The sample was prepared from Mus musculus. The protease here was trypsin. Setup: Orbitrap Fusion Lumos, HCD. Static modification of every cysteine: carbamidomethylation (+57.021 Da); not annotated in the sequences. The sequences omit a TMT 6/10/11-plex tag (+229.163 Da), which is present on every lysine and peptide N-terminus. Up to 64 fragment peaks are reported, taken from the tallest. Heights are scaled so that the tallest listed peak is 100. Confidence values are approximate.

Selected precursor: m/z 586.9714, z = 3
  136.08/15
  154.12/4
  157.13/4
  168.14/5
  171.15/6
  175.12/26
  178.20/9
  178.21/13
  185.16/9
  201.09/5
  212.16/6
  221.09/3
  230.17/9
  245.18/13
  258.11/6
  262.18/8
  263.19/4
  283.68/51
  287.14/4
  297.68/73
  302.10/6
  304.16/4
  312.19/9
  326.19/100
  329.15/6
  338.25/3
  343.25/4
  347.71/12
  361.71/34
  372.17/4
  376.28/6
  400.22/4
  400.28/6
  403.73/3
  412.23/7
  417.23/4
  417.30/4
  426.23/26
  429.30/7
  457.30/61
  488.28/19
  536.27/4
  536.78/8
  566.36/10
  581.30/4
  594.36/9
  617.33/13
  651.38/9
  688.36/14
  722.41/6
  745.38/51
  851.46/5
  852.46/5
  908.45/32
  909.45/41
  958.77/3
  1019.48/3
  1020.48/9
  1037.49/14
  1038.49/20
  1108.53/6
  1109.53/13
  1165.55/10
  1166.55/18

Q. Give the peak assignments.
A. 175.12 [y1 +R], 304.16 [y2 +E], 488.28 [y4 +AL], 617.33 [y5 +E], 688.36 [y6 +A], 745.38 [y7 +G], 908.45 [y8 +Y], 1037.49 [y9 +E], 1108.53 [y10 +A], 1165.55 [y11 +G], 343.25 [b1 +I], 400.28 [b2 +G], 457.30 [b3 +G], 594.36 [b4 +H], 297.68 [b4²⁺], 651.38 [b5 +G], 326.19 [b5²⁺], 722.41 [b6 +A], 361.71 [b6²⁺], 851.46 [b7 +E], 426.23 [b7²⁺], 536.27 [b9²⁺ +YG], 287.14 [y2-NH3], 400.22 [y3-NH3], 1019.48 [y9-H2O], 417.23 [b7-H2O²⁺], 429.30 [a3], 566.36 [a4], 581.30 [prec-NH3³⁺], 201.09 [internal-AE], 221.09 [internal-YG], 258.11 [internal-GAE], 329.15 [internal-GAEA], 136.08 [imm. Y], 230.17 [intact tag], 852.46 [b7 iso1]

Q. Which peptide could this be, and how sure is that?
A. IGGHGAEYGAEALER (0.99)